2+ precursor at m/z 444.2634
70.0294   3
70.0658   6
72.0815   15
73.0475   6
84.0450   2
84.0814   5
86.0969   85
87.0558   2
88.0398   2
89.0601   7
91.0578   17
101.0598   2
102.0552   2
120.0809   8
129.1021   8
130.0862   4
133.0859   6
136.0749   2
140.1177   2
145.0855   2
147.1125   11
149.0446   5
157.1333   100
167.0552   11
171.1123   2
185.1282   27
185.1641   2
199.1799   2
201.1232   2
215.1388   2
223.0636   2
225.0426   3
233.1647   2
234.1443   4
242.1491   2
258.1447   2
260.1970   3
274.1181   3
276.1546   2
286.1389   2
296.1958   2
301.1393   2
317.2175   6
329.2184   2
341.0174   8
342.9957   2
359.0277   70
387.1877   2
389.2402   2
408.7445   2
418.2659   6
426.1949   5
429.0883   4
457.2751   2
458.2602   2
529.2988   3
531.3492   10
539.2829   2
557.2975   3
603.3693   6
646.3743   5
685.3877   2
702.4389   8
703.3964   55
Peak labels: y1+ (147.1125) | y2+ (260.1970) | y3+ (317.2175) | y4+ (418.2659) | y5+ (531.3492) | y6+ (646.3743) | y7+ (703.3964) | b2+ (185.1282) | b3+ (242.1491) | y1-H2O+ (129.1021) | y1-NH3+ (130.0862) | y4-NH3++ (201.1232) | y7-H2O+ (685.3877) | a2+ (157.1333) | GI internal (171.1123) | LT internal (215.1388) | GDL internal (286.1389) | GDLT internal (387.1877) | imm. K-NH3 (84.0814) | imm. L/I (86.0969) | imm. D (88.0398)
Call: LAGDLTGIK
Estimated probability: 70%
Other candidates: ALGDLTGIK (20%)
Precursor neutral mass: 886.512 Da

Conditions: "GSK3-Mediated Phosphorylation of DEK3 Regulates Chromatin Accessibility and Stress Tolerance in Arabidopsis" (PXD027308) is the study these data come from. Taxonomy: Arabidopsis thaliana. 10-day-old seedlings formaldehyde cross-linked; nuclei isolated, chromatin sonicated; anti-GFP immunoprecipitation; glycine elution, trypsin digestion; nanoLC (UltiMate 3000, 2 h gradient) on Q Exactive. Conditions of this sample: material: seedling nuclei; time: 10 days old; genotype: DEK3 T313D-GFP (phospho-mimic); treatment: GFP immunoprecipitation; extract: anti-GFP pull-down of cross-linked nuclear extract. The protein sample was treated with trypsin for digestion. The instrument was Q Exactive, and the fragmentation method was HCD.